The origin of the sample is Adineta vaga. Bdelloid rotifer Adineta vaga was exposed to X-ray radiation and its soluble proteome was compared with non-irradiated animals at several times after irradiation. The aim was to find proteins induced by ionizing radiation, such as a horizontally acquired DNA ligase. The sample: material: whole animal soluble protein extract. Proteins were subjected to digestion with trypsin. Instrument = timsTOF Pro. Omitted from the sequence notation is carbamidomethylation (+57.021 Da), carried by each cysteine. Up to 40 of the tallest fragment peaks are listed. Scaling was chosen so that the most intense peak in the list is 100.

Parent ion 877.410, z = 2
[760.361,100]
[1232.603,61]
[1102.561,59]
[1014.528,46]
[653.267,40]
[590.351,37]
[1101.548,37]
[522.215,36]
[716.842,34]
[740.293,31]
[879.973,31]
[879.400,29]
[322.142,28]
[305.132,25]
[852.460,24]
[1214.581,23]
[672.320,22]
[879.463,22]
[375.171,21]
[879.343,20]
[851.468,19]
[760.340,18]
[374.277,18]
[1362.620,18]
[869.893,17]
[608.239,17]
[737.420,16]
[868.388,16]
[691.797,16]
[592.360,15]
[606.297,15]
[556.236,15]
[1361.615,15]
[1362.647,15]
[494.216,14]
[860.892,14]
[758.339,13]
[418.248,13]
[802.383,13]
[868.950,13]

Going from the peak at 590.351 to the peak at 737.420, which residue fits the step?
The gap amounts to 147.069; the matching residue is phenylalanine (F) at residue mass 147.068.

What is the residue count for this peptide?
15 residues.

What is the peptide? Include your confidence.
1. YASAEM(ox)SFNFSEVKK, probability 0.99

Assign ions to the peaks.
322.142 b3 | 374.277 y3 | 375.171 b4-18 | 522.215 b5 | 590.351 y5 | 672.320 y11-18^2+ | 716.842 y12^2+ | 737.420 y6 | 760.361 y13^2+ | 851.468 y7 | 1214.581 y10-18 | 1232.603 y10

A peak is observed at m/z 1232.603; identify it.
m/z 1232.603 is assigned as y10, that is, the last 10 residues (MSFNFSEVKK), charge 1+.

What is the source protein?
Adenylosuccinate lyase (EDS130_LOCUS27604, A0A814GCJ4, Adineta ricciae), residues 70 to 84 (other genes whose proteins hold it: 1).

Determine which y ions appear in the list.
y3, y5, y6, y7, y10, y12 and y13.